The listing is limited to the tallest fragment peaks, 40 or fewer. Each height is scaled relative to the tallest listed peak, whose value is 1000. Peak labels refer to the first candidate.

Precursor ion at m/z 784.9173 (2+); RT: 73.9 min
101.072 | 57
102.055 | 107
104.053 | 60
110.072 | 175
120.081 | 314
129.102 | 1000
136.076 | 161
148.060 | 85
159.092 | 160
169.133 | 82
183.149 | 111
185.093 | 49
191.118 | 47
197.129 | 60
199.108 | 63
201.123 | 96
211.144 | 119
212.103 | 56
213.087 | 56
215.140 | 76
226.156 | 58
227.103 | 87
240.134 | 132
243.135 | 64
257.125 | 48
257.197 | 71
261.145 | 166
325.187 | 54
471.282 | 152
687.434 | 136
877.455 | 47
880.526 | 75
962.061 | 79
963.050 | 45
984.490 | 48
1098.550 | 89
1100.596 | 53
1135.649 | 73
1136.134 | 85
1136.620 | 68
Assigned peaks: immonium Q = 101.072, immonium E = 102.055, y1 = 148.060, b3-H2O = 240.134, y2-H2O = 243.135, y2 = 261.145, y4 = 471.282, b10 = 984.490, b11 = 1098.550
Call: GSLEDQIVAANPLLE
P(correct): 90%
Mods: none | Calculated mass: 1567.8094 Da | Error: +6.8 ppm | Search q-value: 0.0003 | Order taken from the database: G1-A10, P12-L13

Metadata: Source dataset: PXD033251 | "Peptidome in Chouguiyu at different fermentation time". The sample was obtained from Siniperca chuatsi. The study profiles the peptidome of Chouguiyu, a traditional fermented mandarin fish, after 0, 4 and 8 days of fermentation, with three samples per time point. It aims to identify ACE inhibitory peptides, their precursor proteins, and the microbes whose proteases may form them. Sample details: material: fermented fish (Chouguiyu); treatment: spontaneous fermentation; time: 8 days fermentation; extract: peptide extract (0.01 M HCl, ethanol deproteinised). Protease digestion: not performed. Fragmentation by HCD; spectra measured on Q Exactive HF.